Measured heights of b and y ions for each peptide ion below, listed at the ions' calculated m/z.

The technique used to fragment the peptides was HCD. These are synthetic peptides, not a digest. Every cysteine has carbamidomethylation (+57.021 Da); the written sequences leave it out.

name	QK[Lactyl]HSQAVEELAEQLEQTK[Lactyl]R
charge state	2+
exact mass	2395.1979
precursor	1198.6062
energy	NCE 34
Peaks
175.119/999 "y1"
329.182/321 "b2"
466.241/518 "b3"
553.273/349 "b4"
604.341/392 "y4"
681.331/123 "b5"
733.384/182 "y5"
752.369/336 "b6"
846.468/203 "y6"
974.527/420 "y7"
1034.519/142 "y17(2+)"
1103.569/316 "y8"
1174.606/419 "y9"
1287.690/179 "y10"
1422.686/565 "b12"
1545.776/640 "y12"
1715.881/424 "y14"
1843.940/305 "y15"

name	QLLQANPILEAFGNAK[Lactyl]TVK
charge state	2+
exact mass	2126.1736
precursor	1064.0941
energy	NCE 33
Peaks
147.113/102 "y1"
242.150/751 "b2"
246.181/52 "y2"
347.229/144 "y3"
355.234/530 "b3"
483.293/104 "b4"
547.345/192 "y4"
554.330/114 "b5"
618.382/117 "y5"
668.373/89 "b6"
730.411/34 "y13(2+)"
732.425/96 "y6"
765.425/15 "b7"
789.446/404 "y7"
878.509/27 "b8"
936.515/361 "y8"
1007.552/393 "y9"
1136.595/411 "y10"
1249.679/416 "y11"
1362.763/106 "y12"
1459.816/999 "y13"
1573.858/259 "y14"
1580.843/15 "b15"
1644.896/180 "y15"
1772.954/29 "y16"
1886.038/27 "y17"

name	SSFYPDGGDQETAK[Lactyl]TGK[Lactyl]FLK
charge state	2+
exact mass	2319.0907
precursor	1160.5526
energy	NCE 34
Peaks
147.113/555 "y1"
260.197/449 "y2"
322.140/999 "b3"
407.265/458 "y3"
607.381/262 "y4"
664.403/913 "y5"
765.451/911 "y6"
965.567/579 "y7"
1036.604/578 "y8"
1137.651/600 "y9"
1266.694/298 "y10"
1835.902/367 "y16"